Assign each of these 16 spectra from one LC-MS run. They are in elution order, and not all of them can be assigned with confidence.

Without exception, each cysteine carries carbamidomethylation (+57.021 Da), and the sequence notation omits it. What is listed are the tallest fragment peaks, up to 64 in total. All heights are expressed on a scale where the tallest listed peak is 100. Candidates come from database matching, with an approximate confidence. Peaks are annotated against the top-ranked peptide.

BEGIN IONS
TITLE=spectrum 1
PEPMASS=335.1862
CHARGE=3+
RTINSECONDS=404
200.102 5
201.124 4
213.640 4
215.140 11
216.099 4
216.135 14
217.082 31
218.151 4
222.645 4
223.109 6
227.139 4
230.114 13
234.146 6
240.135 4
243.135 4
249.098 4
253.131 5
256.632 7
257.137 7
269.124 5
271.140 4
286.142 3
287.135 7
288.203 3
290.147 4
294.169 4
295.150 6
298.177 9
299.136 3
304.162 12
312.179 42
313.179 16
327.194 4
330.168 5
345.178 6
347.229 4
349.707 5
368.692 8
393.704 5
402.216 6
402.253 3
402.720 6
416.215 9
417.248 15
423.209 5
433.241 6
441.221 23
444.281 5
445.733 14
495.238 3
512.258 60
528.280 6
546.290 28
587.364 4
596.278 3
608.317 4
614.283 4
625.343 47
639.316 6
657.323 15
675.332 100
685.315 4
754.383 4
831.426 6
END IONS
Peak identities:
* 201.12 = b2
* 287.14 = y2-NH3
* 304.16 = y2
* 345.18 = int SKE
* 393.70 = y6-NH3++
* 402.22 = y6++
* 402.72 = y6++ isotope
* 417.25 = y3
* 445.73 = y7++
* 528.28 = y4-H2O
* 546.29 = y4
* 657.32 = y5-H2O
* 675.33 = y5
Match: LSKEEIER
Match probability: 98%
Lower-ranked matches: none
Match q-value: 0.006
Measured neutral mass: 1002.537 Da
Looks chimeric with: YSELAEHR [z=3] - y2 312.18, y3 441.22, y4 512.26, y5 625.34, y6 754.38

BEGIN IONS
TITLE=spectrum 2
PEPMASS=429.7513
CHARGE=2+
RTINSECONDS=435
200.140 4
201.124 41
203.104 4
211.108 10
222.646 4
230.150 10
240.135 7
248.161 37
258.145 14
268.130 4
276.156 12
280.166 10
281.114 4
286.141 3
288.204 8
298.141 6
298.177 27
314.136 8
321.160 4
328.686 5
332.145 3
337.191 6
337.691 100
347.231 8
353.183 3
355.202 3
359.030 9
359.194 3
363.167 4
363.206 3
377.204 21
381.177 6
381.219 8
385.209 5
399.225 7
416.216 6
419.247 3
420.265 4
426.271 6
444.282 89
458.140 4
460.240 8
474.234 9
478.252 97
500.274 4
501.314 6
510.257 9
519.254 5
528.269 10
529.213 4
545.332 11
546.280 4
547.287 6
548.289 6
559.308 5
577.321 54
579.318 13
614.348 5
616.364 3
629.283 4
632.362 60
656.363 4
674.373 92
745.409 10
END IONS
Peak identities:
* 201.12 = int VT
* 203.10 = int TT
* 258.15 = y2-H2O
* 276.16 = y2
* 280.17 = int PVT-H2O
* 298.18 = int PVT
* 314.14 = int TTE-H2O
* 328.69 = y6-H2O++
* 332.15 = int TTE
* 337.69 = y6++
* 359.19 = y3-H2O
* 377.20 = y3
* 399.23 = int PVTT
* 460.24 = y4-H2O
* 478.25 = y4
* 528.27 = int PVTTE
* 559.31 = y5-H2O
* 577.32 = y5
* 656.36 = y6-H2O
* 674.37 = y6
* 745.41 = y7
Match: LAPVTTEK
Match probability: 98%
Lower-ranked matches: none
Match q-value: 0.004
Measured neutral mass: 857.488 Da
Looks chimeric with: EVSTPVTK [z=2] - y2 248.16, y3 347.23, y4 444.28, y5 545.33, y6 632.36

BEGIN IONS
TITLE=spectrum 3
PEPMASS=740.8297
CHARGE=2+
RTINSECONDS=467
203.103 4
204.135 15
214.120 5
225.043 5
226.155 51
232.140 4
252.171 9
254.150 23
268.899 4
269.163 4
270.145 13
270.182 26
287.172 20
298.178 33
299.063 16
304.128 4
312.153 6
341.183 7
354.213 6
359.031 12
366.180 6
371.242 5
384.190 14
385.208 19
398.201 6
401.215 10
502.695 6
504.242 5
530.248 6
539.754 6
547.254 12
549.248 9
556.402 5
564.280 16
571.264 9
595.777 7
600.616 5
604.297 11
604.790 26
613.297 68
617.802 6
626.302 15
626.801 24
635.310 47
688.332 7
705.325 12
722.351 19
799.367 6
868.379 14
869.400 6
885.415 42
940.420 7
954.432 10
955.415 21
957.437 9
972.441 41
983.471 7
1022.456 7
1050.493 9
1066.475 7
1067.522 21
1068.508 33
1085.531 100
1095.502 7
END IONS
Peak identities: no assignments
Match: not identified
Measured neutral mass: 1479.645 Da

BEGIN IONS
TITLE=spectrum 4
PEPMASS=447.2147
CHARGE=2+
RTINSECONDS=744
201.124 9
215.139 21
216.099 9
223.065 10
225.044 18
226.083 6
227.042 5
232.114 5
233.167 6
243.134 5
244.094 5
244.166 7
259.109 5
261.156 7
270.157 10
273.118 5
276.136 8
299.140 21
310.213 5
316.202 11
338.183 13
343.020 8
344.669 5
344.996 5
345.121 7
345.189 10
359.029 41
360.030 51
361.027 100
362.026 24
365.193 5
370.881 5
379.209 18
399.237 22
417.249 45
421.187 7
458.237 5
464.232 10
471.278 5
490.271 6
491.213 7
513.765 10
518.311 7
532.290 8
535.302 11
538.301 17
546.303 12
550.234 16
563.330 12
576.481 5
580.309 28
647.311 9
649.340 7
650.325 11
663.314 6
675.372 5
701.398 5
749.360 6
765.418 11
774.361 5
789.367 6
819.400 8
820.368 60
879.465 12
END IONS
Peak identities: no assignments
Match: unassigned
Measured neutral mass: 892.415 Da

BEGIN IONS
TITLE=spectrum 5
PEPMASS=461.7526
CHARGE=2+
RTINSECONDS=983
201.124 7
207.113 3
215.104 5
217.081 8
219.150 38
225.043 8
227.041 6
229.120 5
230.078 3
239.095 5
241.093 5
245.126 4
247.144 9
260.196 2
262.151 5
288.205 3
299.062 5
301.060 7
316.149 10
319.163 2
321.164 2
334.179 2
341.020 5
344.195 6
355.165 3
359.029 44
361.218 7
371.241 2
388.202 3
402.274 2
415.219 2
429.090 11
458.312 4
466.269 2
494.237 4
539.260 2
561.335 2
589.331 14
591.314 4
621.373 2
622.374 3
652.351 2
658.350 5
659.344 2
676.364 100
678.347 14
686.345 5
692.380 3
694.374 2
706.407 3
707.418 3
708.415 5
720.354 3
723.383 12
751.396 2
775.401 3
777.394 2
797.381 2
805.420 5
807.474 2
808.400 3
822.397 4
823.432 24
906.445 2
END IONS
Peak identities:
* 201.12 = int EV-CO
* 217.08 = int SE
* 219.15 = a2
* 229.12 = int EV
* 245.13 = y2-NH3
* 247.14 = b2
* 262.15 = y2
* 316.15 = int SEV
* 334.18 = b3
* 344.20 = y3-NH3
* 361.22 = y3
* 415.22 = int SEVV
* 589.33 = y5
* 658.35 = y6-H2O
* 676.36 = y6
* 805.42 = y7-H2O
* 823.43 = y7
Match: VFSEVVSR
Match probability: 75%
Lower-ranked matches: another sequence or form (confidence 25%)
Measured neutral mass: 921.491 Da

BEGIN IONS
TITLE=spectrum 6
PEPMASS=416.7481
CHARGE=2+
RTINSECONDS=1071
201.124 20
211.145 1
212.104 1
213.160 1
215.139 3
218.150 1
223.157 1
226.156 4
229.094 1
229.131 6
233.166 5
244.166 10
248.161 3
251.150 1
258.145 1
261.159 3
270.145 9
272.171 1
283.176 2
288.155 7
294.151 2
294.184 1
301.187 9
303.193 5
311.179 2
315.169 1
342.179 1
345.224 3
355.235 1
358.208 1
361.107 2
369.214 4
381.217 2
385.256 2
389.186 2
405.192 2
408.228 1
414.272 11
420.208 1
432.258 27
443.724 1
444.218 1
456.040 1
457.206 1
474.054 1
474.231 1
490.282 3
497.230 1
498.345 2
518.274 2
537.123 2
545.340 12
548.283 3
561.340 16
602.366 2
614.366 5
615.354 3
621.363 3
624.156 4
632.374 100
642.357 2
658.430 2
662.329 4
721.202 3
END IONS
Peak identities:
* 201.12 = b2
* 229.13 = y2-NH3
* 258.15 = int SVA
* 270.15 = b3-H2O
* 288.16 = b3
* 345.22 = y3
* 432.26 = y4
* 545.34 = y5
* 614.37 = y6-H2O
* 632.37 = y6
Match: SISISVAR
Match probability: 70%
Lower-ranked matches: another sequence or form (confidence 30%)
Measured neutral mass: 831.482 Da

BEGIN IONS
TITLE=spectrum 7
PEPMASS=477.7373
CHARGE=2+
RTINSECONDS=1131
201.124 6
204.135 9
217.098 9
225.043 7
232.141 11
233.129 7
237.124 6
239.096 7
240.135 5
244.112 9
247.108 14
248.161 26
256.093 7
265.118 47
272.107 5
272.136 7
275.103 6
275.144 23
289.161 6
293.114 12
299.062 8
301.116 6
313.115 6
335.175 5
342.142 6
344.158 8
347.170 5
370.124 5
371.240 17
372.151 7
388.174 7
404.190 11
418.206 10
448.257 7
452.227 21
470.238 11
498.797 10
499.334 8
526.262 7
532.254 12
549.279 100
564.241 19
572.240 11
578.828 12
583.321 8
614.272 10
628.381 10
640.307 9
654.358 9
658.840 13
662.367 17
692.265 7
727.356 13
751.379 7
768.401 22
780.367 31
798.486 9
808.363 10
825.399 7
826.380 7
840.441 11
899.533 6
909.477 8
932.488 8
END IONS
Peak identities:
* 265.12 = a2
* 272.14 = y2-NH3
* 275.10 = b2-H2O
* 275.14 = y4++
* 289.16 = y2
* 293.11 = b2
* 452.23 = y3
* 532.25 = y4-NH3
* 549.28 = y4
* 662.37 = y5
* 780.37 = b6
Match: EYLPYNR
Match probability: 85%
Lower-ranked matches: another sequence or form (confidence 15%)
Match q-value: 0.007
Measured neutral mass: 953.460 Da

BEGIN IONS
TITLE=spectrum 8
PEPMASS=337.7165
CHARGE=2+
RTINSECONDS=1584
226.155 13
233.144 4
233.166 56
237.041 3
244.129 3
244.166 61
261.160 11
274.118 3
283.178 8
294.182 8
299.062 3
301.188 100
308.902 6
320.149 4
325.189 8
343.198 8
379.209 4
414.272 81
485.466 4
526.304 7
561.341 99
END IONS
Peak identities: no assignments
Match: unidentified
Measured neutral mass: 673.418 Da

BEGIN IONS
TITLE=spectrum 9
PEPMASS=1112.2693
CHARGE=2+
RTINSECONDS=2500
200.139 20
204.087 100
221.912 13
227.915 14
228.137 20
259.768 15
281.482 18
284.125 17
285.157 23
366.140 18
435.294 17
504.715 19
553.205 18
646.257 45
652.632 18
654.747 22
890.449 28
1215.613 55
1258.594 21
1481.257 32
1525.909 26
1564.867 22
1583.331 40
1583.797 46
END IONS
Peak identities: no assignments
Match: none found
Measured neutral mass: 2222.524 Da

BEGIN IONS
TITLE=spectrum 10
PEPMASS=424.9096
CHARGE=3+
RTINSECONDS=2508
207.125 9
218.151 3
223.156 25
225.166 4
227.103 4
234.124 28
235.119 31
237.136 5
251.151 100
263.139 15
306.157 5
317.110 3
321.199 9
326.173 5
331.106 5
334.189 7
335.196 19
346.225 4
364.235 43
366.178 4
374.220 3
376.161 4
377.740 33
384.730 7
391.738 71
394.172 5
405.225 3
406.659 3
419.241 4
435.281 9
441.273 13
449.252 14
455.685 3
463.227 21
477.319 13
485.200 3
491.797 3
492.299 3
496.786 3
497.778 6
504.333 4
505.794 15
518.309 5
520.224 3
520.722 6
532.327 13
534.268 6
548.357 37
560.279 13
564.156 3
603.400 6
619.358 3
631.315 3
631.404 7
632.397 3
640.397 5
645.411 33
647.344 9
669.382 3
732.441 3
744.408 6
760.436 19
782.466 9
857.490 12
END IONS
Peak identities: no assignments
Match: no peptide assigned
Measured neutral mass: 1271.707 Da

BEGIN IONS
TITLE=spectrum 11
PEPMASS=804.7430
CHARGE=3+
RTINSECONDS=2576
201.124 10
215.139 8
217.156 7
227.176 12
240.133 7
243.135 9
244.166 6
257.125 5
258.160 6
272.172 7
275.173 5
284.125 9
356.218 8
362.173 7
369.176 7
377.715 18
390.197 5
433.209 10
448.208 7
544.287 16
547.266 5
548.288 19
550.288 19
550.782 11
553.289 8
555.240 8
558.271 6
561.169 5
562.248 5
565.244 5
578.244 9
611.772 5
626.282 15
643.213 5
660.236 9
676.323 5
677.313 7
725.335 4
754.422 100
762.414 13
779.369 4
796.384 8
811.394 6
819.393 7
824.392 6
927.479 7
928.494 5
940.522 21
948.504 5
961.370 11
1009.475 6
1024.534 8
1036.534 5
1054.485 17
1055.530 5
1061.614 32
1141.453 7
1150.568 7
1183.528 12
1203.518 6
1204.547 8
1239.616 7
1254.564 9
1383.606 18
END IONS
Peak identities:
* 240.13 = int PAA
* 272.17 = y2
* 362.17 = int PTY
* 369.18 = int PAAE
* 377.72 = y7++
* 433.21 = int APTY
* 544.29 = y5
* 555.24 = int PAAEGE
* 578.24 = int PTYTD
* 677.31 = int PTYTDV
* 754.42 = y7
* 796.38 = b9
* 940.52 = y9
Match: AVPAAEGEAPTYTDVSVPLGSQPR
Match probability: 90%
Lower-ranked matches: none
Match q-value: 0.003
Measured neutral mass: 2411.207 Da

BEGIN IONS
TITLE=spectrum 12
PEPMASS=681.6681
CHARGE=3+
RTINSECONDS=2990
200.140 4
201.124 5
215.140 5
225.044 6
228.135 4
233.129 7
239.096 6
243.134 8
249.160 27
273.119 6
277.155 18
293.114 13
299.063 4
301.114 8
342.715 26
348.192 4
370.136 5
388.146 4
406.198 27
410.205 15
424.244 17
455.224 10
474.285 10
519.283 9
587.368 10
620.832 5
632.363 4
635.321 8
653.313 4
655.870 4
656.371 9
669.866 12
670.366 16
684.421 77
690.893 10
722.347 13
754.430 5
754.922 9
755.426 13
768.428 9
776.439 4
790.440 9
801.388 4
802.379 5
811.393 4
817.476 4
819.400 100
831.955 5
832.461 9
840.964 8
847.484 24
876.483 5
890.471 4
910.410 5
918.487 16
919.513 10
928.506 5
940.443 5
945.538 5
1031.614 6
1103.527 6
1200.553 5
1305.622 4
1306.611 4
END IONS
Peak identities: no assignments
Match: unknown
Measured neutral mass: 2041.982 Da

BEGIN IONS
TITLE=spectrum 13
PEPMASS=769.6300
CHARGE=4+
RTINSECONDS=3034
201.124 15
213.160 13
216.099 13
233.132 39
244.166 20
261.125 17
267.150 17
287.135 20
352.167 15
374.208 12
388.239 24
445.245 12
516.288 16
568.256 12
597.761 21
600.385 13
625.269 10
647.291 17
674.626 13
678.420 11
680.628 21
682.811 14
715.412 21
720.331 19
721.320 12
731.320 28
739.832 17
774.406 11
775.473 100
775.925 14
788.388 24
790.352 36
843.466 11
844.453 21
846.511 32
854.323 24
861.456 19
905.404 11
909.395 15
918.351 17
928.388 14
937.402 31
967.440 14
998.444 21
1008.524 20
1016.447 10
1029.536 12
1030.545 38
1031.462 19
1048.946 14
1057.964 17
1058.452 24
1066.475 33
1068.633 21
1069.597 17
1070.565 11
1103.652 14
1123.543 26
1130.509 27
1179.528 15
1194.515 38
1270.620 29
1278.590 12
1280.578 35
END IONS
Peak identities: no assignments
Match: no peptide assigned
Measured neutral mass: 3074.491 Da

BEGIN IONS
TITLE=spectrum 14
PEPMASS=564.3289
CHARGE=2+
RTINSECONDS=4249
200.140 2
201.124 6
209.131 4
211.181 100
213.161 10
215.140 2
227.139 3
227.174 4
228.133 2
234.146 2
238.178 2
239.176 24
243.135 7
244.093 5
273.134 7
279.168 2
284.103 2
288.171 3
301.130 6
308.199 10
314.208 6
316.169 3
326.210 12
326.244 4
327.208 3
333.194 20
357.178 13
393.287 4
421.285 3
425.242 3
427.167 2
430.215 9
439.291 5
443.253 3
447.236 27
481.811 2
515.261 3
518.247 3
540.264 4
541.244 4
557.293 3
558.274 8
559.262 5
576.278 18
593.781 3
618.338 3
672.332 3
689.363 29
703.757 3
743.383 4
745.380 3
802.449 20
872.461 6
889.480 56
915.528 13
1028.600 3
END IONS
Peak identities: no assignments
Match: no reliable match
Measured neutral mass: 1126.643 Da
Some peaks fit a peptide that may have been co-isolated: VLLLLENWK [z=2] - b2 213.16, b3 326.24, y2 333.19, y3 447.24, y4 576.28, y5 689.36, y6 802.45, y7 915.53

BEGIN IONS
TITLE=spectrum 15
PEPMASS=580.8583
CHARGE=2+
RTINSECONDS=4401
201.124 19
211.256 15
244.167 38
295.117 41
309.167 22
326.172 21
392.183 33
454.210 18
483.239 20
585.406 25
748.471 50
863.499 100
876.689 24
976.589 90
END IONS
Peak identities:
* 392.18 = int IDY
* 585.41 = y5
* 748.47 = y6
* 863.50 = y7
* 976.59 = y8
Match: ALIDYLLALR
Match probability: 90%
Lower-ranked matches: none
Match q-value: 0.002
Measured neutral mass: 1159.702 Da

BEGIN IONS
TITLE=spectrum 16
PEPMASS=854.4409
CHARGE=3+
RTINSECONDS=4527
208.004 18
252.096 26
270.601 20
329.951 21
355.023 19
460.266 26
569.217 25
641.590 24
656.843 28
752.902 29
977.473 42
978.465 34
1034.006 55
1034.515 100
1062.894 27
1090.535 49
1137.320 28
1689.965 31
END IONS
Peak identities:
* 252.10 = b3-NH3
* 460.27 = y3
* 977.47 = y16++
* 1034.01 = y17++
* 1034.52 = y17++ isotope
* 1090.54 = y18++
Match: NGPLLLQDVNFIDELSAFDRER
Match probability: 60%
Lower-ranked matches: another sequence or form (confidence 40%)
Measured neutral mass: 2560.301 Da

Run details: Origin (species): Galleria mellonella. The study asks whether wax worm (Galleria mellonella larva) saliva and its enzymes oxidize and depolymerize polyethylene. Saliva proteins were profiled by shotgun proteomics, and fractions from size exclusion and ion exchange chromatography were analysed to narrow down candidate oxidases. The sample: material: saliva; time: larva; medium: beeswax. Proteins were proteolysed with trypsin. The mass spectrometer was Q Exactive HF.